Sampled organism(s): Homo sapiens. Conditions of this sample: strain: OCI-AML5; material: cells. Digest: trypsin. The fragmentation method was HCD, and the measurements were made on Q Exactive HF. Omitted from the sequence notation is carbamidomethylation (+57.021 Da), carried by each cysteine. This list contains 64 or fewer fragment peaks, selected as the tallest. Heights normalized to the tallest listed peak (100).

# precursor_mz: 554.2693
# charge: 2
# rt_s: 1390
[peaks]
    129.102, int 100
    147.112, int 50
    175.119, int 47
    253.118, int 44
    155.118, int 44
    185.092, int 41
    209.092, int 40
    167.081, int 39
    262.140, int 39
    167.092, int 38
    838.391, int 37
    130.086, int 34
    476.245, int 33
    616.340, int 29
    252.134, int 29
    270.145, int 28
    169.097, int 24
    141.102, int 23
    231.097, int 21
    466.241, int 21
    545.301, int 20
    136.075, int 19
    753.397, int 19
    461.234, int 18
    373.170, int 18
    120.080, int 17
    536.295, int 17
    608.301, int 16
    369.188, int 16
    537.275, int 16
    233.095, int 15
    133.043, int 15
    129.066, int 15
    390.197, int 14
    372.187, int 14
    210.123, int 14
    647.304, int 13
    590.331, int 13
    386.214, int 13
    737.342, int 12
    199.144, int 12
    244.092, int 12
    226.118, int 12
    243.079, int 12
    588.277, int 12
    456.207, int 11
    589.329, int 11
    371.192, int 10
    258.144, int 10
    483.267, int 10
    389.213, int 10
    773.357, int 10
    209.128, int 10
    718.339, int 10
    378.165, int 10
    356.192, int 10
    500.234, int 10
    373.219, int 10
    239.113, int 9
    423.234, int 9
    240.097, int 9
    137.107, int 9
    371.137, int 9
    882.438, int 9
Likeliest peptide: (+26)-DKTEFAQDK
Estimated probability: 85%
Precursor mass error: -0.3 ppm
Matched intensity: 40%
Bond coverage: 7 of 8
Protein: tRNA (adenine(58)-N(1))-methyltransferase non-catalytic subunit TRM6 (TRMT6, Q9UJA5)
Residues: 137-145
Species: Homo sapiens
Observed mass: 1106.524 Da
Fragment assignments:
* 120.080 = F immonium
* 129.102 = y1-H2O
* 130.086 = y1-NH3
* 147.112 = y1
* 252.134 = b2-H2O
* 253.118 = b2-NH3
* 262.140 = y2
* 270.145 = b2
* 371.192 = b3
* 372.187 = y3-H2O
* 373.170 = y3-NH3
* 378.165 = int TEF
* 390.197 = y3
* 461.234 = y4
* 500.234 = b4
* 608.301 = y5
* 647.304 = b5
* 718.339 = b6
* 737.342 = y6
* 838.391 = y7